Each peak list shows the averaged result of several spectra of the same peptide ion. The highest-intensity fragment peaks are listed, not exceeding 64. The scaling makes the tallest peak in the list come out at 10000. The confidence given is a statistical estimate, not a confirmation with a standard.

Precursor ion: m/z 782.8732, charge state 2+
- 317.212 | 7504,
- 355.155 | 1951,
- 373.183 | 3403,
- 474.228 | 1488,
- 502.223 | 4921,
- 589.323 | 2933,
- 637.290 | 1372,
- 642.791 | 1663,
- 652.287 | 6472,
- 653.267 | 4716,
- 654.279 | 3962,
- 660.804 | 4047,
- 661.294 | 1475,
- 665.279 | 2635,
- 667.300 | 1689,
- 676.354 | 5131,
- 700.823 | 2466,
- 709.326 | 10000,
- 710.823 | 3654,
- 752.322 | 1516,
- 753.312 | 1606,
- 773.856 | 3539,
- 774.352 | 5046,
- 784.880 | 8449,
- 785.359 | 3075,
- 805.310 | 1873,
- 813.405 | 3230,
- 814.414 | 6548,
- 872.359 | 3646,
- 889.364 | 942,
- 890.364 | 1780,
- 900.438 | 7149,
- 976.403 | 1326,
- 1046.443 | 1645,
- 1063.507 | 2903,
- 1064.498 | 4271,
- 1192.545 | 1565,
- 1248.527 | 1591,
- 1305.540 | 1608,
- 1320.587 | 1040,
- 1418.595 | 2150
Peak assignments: 317.212 is y3, 589.323 is y6, 676.354 is y7, 813.405 is y8, 900.438 is y9, 1063.507 is y10, 1192.545 is y11, 1320.587 is y12, 660.804 is y12^2, 709.326 is y13^2, 373.183 is b3, 502.223 is b4, 665.279 is b5, 752.322 is b6, 889.364 is b7, 976.403 is b8, 1248.527 is b11, 1305.540 is b12, 653.267 is b12^2, 1418.595 is b13, 652.287 is y12-17^2, 872.359 is b7-17, 700.823 is b13-18^2, 474.228 is a4, 637.290 is a5, 773.856 is precursor-18^2, 774.352 is precursor-17^2, 355.155 is internal PQE
Candidates, best first:
* FPQEYSHSSNAGIK 99%
Calculated monoisotopic mass: 1563.7318 Da; Matched intensity: 70%

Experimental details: Species sampled: Zea mays. MS2 fragmentation method: CID.